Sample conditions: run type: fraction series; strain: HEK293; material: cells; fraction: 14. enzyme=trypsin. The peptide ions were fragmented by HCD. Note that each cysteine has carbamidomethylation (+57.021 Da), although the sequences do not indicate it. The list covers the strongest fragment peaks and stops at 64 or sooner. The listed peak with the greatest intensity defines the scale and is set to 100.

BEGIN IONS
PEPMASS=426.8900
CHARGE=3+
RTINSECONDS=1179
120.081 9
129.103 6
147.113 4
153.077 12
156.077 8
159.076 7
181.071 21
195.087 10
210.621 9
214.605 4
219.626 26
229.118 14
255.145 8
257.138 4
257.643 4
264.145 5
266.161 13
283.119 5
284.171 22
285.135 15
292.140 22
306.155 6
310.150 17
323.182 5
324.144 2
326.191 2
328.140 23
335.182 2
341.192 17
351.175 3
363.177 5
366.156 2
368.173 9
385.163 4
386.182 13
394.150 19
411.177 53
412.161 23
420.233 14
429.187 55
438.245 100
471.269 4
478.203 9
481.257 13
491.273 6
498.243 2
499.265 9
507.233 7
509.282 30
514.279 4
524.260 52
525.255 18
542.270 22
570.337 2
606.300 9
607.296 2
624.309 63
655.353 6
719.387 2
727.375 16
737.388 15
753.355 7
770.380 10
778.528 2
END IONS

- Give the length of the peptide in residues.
  The peptide has 11 residues.

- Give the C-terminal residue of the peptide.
  K (lysine).

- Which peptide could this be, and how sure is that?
  (+43.01)-HFTILDAPGHK
Est. probability: 99%
Also possible: none close

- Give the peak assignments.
  438.245  y4
624.309  y6
429.187  b3
411.177  b3-H2O
524.260  b4-H2O
509.282  y5
219.626  y4(2+)
328.140  b2
284.171  y2
542.270  b4
292.140  internal PGH
181.071  b1
341.192  y3
737.388  y7
420.233  y4-H2O
229.118  internal LD
266.161  y2-H2O
153.077  a1
195.087  internal GH
770.380  b6
606.300  y6-H2O
120.081  imm(F)
255.145  y5(2+)
129.103  y1-H2O
655.353  b5
323.182  y3-H2O
363.177  internal APGH
514.279  a4
147.113  y1
719.387  y7-H2O